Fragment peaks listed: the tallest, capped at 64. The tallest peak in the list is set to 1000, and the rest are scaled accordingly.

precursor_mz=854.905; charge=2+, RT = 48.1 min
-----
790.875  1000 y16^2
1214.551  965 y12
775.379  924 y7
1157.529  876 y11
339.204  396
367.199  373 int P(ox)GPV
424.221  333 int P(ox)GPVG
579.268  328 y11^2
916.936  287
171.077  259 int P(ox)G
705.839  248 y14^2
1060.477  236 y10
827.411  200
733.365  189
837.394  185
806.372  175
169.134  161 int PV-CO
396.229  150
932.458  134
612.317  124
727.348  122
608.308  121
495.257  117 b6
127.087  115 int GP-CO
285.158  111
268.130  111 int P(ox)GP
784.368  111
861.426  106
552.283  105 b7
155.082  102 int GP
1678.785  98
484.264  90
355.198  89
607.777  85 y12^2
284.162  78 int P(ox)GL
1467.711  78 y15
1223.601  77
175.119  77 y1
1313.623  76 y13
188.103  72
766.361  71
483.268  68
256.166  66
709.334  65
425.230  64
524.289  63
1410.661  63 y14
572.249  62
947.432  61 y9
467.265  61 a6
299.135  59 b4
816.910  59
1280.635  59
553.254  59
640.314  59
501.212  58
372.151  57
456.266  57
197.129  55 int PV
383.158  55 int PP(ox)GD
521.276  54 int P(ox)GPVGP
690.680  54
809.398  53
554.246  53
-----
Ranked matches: {"GAP(ox)GPVGPP(ox)GDP(ox)GLMGER": "fair, 65%", "GAP(ox)GPVGPP(ox)GDPGLM(ox)GER": "speculative, 10%", "something else": "speculative, 25%"}
Localization is not certain.
Observed mass: 1707.795 Da

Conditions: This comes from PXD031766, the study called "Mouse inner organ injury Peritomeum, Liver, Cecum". Organism(s): Mus musculus. Recorded for this sample: strain: C57BL/6J; genotype: wild type; material: peritoneum; site: original labeled patch; treatment: surface matrix labeling with NHS-biotin and distant injury; time: 24 hours post injury; extract: streptavidin pulldown of biotin-labeled matrix. Proteolysis: trypsin. Tandem mass spectra were obtained on Q Exactive HF by means of HCD fragmentation.